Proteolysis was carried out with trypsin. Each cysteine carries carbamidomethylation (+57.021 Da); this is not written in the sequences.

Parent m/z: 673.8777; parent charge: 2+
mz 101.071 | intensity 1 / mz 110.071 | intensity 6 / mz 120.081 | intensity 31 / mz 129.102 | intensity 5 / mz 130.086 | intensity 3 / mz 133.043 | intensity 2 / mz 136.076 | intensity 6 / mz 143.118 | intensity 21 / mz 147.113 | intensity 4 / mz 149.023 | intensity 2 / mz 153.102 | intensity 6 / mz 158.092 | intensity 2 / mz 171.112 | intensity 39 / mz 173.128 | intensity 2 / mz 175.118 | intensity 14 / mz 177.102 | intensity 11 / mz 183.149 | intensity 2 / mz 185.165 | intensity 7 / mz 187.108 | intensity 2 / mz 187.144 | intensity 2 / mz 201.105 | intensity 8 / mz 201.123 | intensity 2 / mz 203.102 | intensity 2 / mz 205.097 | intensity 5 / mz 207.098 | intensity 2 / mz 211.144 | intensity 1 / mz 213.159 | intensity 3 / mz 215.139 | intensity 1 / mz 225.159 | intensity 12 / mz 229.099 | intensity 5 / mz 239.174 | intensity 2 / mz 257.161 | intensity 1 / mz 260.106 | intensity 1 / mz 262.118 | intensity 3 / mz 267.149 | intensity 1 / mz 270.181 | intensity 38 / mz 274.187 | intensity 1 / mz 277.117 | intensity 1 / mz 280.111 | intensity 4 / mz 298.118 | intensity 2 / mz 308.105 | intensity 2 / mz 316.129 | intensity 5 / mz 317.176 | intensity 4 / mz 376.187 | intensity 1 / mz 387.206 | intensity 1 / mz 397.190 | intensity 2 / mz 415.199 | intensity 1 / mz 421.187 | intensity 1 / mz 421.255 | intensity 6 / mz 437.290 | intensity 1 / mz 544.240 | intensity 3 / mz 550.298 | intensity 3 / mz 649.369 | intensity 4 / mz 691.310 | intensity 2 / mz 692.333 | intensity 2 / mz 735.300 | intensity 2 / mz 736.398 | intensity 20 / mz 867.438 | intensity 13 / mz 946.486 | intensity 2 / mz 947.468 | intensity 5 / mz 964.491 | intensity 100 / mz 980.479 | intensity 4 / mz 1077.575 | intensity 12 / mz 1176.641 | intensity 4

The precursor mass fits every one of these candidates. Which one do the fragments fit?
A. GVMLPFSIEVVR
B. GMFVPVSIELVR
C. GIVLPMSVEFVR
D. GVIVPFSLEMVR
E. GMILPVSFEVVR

Answer: C (GIVLPMSVEFVR). Number of matched b and y ions: 2 for A, 2 for B, 12 for C, 4 for D and 4 for E.

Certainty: almost certain
Peaks accounted for: 120.081 Imm-F; 143.118 a2; 153.102 b2-H2O; 158.092 y1-NH3; 171.112 b2; 175.118 y1; 183.149 int(LP-CO); 185.165 int(IV-CO); 187.108 int(SV); 201.105 int(PM-CO); 211.144 int(LP); 213.159 int(IV); 229.099 int(PM); 257.161 y2-NH3; 270.181 b3; 274.187 y2; 277.117 int(EF); 316.129 int(PMS); 376.187 int(VEF); 415.199 int(PMSV); 421.255 y3; 544.240 int(PMSVE); 550.298 y4; 649.369 y5; 691.310 int(PMSVEF); 736.398 y6; 867.438 y7; 946.486 y8-H2O; 947.468 y8-NH3; 964.491 y8; 1077.575 y9; 1176.641 y10